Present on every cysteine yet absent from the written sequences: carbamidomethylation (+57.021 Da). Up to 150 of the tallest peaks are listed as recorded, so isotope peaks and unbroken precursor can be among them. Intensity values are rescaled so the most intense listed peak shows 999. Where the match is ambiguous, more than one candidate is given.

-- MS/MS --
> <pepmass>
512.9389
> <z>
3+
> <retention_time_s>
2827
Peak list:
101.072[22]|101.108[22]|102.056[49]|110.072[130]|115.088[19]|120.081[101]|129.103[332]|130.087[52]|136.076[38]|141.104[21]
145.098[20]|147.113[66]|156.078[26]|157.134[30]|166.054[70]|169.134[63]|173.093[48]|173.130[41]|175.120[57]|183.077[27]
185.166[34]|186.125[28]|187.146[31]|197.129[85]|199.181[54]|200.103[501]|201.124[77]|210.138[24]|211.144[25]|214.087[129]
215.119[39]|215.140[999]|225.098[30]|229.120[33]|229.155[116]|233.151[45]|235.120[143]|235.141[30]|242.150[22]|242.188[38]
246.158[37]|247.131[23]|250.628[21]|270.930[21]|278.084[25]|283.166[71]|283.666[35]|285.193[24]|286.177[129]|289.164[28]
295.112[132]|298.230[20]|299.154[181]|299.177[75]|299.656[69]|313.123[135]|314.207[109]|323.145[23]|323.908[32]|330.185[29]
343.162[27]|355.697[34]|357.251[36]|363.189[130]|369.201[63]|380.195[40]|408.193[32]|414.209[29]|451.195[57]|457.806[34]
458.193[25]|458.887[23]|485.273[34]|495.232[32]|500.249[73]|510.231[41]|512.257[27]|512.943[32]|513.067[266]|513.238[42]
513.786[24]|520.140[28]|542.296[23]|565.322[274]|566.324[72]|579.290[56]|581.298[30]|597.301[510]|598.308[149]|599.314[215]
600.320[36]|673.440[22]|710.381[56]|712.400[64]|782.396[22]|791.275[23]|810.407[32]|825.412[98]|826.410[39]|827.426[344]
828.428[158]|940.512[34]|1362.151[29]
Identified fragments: 147.113 = y1+ +K | 363.189 = y3+ +SE | 500.249 = y4+ +H | 250.628 = y4++ | 597.301 = y5+ +P | 299.154 = y5++ | 710.381 = y6+ +I | 355.697 = y6++ | 825.412 = y7+ +D | 186.125 = b2+ +KG | 485.273 = b5+ +ALD | 542.296 = b6+ +G | 599.314 = b7+ +G | 712.400 = b8+ +L | 827.426 = b9+ +D | 940.512 = b10+ +I | 129.103 = y1-H2O+ | 130.087 = y1-NH3+ | 173.093 = y3-H2O++ | 579.290 = y5-H2O+ | 120.081 = b3-H2O++ | 581.298 = b7-H2O+ | 810.407 = b9-NH3+ | 101.108 = a1+ | 512.943 = precursor+++ | 242.150 = int. GAL | 343.162 = int. LDGG | 451.195 = int. PHSE | 102.056 = imm E | 110.072 = imm H | 299.656 = y5++ M+1 | 598.308 = y5+ M+1 | 600.320 = b7+ M+1 | 826.410 = y7+ M+1 | 828.428 = b9+ M+1
Possible peptides:
1) KGALDGGLDIPHSEK (almost certain)
Error: +0.3 ppm | Neutral mass: 1535.795 Da | Residues whose order the peaks leave open: K1-G2, A3-D5, S13-E14

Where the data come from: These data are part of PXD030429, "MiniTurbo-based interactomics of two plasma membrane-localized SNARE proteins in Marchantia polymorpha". Sample: Marchantia polymorpha. Proteins were cut into peptides with trypsin. Spectra were acquired by HCD fragmentation; the instrument was Q Exactive.